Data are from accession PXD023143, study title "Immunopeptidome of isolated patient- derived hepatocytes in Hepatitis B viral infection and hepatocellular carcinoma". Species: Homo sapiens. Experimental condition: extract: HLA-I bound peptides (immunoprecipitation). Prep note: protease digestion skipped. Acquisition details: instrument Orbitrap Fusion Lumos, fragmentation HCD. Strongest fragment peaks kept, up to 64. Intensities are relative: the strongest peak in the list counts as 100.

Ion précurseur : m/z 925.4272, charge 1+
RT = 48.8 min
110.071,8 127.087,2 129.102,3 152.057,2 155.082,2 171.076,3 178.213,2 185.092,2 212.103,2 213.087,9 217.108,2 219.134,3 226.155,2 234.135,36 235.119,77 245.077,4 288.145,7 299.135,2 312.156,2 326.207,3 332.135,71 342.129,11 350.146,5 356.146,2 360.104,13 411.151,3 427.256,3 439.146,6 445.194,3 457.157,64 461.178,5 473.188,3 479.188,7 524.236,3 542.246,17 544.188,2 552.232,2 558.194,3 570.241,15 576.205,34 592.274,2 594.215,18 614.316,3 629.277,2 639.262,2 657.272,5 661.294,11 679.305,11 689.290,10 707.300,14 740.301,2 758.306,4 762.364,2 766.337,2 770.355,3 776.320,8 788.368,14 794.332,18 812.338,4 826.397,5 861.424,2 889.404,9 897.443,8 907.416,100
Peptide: HPDEDISL
Estimated confidence: confident
Modifications: none
Calculated mass: 924.4189 Da
Intensity explained: 67%
Bonds covered: 7 of 7
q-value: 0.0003
Protein's organism: Homo sapiens
Observed mass: 924.420 Da
Fragment assignments:
ion	m/z
H immonium	110.071
int(PD-CO)	185.092
int(PD)	213.087
y2	219.134
b2	235.119
int(DE)	245.077
int(PDE)	342.129
b3	350.146
int(DED)	360.104
int(EDIS)	445.194
int(PDED)	457.157
b4-H2O	461.178
int(DEDI)	473.188
b4	479.188
int(PDEDI)	570.241
b5-H2O	576.205
b5	594.215
int(PDEDIS)	657.272
a6	679.305
b6-H2O	689.290
b6	707.300
a7	766.337
y7-H2O	770.355
b7-H2O	776.320
y7	788.368
b7	794.332
precursor-H2O	907.416